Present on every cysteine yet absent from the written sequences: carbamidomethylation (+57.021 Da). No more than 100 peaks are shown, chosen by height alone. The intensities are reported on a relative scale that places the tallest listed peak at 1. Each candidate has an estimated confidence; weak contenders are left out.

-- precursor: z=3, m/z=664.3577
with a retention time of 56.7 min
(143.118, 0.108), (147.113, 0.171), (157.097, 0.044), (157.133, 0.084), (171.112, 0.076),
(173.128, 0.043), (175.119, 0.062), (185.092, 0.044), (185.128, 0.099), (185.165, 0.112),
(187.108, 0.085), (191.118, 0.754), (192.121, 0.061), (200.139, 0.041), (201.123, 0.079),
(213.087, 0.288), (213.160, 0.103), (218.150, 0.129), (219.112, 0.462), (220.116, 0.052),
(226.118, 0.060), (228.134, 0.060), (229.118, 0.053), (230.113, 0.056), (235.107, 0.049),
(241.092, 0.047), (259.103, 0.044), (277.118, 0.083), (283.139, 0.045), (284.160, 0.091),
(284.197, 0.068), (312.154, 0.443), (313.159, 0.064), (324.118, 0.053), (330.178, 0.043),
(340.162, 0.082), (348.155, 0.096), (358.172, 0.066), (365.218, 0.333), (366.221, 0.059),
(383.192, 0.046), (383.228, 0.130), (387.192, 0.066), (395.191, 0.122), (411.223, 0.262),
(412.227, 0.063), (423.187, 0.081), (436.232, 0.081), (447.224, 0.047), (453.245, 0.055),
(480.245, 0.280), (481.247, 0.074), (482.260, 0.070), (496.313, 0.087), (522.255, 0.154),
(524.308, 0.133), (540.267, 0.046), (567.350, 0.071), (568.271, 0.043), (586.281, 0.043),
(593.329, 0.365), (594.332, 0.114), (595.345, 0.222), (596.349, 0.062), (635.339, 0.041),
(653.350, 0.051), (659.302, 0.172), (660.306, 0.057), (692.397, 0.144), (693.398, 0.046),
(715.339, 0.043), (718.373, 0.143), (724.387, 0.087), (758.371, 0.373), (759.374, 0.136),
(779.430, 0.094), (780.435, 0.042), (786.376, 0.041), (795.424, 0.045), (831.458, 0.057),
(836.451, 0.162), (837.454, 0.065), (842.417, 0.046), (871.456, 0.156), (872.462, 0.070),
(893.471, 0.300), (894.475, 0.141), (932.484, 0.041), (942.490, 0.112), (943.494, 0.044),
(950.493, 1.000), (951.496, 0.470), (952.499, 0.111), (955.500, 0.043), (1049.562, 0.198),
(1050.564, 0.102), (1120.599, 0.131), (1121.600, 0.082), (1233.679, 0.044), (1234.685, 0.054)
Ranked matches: {"AFEPDVVLAVGGGSVLDFAK": "99%"}
PTMs: none; Mass error: +5.1 ppm; Cleavages seen: 16 of 19; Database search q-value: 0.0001; From protein: NADPH-dependent butanol dehydrogenase (COPRO5265_1050, B5Y9C1); Location: 84-103
Peak identities: 143.118 AV-CO internal, 147.113 y(1), 157.097 VG internal, 157.133 LA-CO internal, 171.112 AV internal, 185.092 PD-CO internal, 185.128 LA internal, 185.165 VL-CO internal, 187.108 SV internal, 191.118 a(2), 192.121 a(2) isotope, 200.139 y(2)-H2O, 201.123 y(2)-NH3, 213.087 PD internal, 213.160 VL internal, 218.150 y(2), 219.112 b(2), 220.116 b(2) isotope, 228.134 AVG internal, 229.118 LD internal, 259.103 GGGS internal, 277.118 FE internal, 284.197 VLA internal, 312.154 PDV internal, 313.159 PDV internal isotope, 348.155 b(3), 365.218 y(3), 366.221 y(3) isotope, 411.223 PDVV internal, 412.227 PDVV internal isotope, 447.224 LDFA internal, 480.245 y(4), 481.247 y(4) isotope, 524.308 PDVVL internal, 593.329 y(5), 594.332 y(5) isotope, 595.345 PDVVLA internal, 596.349 PDVVLA internal isotope, 659.302 b(6), 660.306 b(6) isotope, 692.397 y(6), 693.398 y(6) isotope, 758.371 b(7), 759.374 b(7) isotope, 779.430 y(7), 780.435 y(7) isotope, 836.451 y(8), 837.454 y(8) isotope, 871.456 b(8), 872.462 b(8) isotope, 893.471 y(9), 894.475 y(9) isotope, 932.484 y(10)-H2O, 942.490 b(9), 943.494 b(9) isotope, 950.493 y(10), 951.496 y(10) isotope, 952.499 y(10) 2nd isotope, 1049.562 y(11), 1050.564 y(11) isotope, 1120.599 y(12), 1121.600 y(12) isotope, 1233.679 y(13), 1234.685 y(13) isotope

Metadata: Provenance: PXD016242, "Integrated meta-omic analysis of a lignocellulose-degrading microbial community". Conditions of this sample: organism: SEM1b microbial consortium (Ruminiclostridium thermocellum, Coprothermobacter proteolyticus, Methanothermobacter thermautotrophicus and others); material: cells from culture; medium: spruce cellulose medium; time: 13 h. Peptides were generated by digestion with trypsin. Which instrument and fragmentation? Q Exactive and HCD.